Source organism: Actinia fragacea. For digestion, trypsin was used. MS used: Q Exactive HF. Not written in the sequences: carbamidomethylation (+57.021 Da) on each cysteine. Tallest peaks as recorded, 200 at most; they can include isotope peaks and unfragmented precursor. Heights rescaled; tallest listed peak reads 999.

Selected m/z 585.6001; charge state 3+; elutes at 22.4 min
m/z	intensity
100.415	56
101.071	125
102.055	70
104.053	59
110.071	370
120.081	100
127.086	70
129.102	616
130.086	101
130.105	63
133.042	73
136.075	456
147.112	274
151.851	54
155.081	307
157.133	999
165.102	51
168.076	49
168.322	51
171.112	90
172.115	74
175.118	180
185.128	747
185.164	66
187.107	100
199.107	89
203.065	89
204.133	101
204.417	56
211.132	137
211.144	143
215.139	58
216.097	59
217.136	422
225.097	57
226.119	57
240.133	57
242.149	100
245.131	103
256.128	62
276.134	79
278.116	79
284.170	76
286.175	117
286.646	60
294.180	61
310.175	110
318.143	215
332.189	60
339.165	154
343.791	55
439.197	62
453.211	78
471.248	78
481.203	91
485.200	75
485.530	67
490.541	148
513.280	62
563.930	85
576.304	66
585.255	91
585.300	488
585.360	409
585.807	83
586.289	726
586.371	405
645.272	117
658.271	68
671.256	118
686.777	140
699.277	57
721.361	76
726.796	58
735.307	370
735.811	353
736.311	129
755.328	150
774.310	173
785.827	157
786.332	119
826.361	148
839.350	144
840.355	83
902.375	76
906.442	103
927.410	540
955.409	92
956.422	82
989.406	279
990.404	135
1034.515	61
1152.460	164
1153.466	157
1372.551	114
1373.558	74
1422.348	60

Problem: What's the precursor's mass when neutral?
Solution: Applying (m/z − 1.00728) × 3 yields 1753.778 Da.

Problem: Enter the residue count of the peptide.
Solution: Number of residues: 15.

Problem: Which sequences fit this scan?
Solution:
* AITPGYYSQECNSHK: 99%

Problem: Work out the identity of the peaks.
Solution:
- 147.112: y1 +K
- 284.170: y2 +H
- 645.272: y5 +CNS
- 774.310: y6 +E
- 902.375: y7 +Q
- 989.406: y8 +S
- 1152.460: y9 +Y
- 658.271: y10²⁺ +Y
- 1372.551: y11 +G
- 686.777: y11²⁺
- 735.307: y12²⁺ +P
- 490.541: y12³⁺
- 785.827: y13²⁺ +T
- 185.128: b2 +AI
- 286.175: b3 +T
- 129.102: y1-H2O
- 130.086: y1-NH3
- 726.796: y12-NH3²⁺
- 157.133: a2
- 127.086: PG-CO internal
- 155.081: PG internal
- 171.112: TP-CO internal
- 199.107: TP internal
- 215.139: IT internal
- 216.097: SQ internal
- 225.097: SH internal
- 256.128: TPG internal
- 318.143: PGY internal
- 481.203: PGYY internal
- 101.071: imm. Q
- 102.055: imm. E
- 110.071: imm. H
- 133.042: imm. C(cam)
- 136.075: imm. Y
- 130.105: y1-H2O+i
- 735.811: y12²⁺+i
- 736.311: y12²⁺+2i
- 786.332: y13²⁺+i
- 990.404: y8+i
- 1153.466: y9+i
- 1373.558: y11+i